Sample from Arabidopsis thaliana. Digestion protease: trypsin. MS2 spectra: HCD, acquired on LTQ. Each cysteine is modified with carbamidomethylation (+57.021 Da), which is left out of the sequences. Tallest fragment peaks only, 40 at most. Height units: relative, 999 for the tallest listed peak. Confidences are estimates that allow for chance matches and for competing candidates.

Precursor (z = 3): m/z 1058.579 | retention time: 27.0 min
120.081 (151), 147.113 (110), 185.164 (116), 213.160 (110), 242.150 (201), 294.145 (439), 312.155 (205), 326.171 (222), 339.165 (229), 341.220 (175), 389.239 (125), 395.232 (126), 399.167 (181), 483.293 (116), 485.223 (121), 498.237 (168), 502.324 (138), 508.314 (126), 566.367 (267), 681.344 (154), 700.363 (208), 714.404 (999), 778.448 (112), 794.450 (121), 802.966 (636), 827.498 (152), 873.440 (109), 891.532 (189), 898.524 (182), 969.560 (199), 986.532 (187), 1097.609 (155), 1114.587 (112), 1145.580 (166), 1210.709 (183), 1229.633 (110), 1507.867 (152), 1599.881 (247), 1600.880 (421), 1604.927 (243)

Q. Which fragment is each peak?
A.
ion	m/z
y1	147.113
y3	389.239
y4	502.324
y6	714.404
y8	898.524
y9	969.560
y10	1097.609
y11	1210.709
y14	1507.867
y15	1604.927
y15^2	802.966
b2	213.160
b3	341.220
b5	483.293
b8	873.440
b9	986.532
b10	1114.587
y15-17^2	794.450
b4-17	395.232
a2	185.164
int LQ	242.150
int IPD	326.171
int PPTVI	508.314
F immonium	120.081

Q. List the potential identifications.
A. VLQAAQDFLQINNNPPTVIQAAIPDILEK
Certainty: 99%
Other possibilities: n/a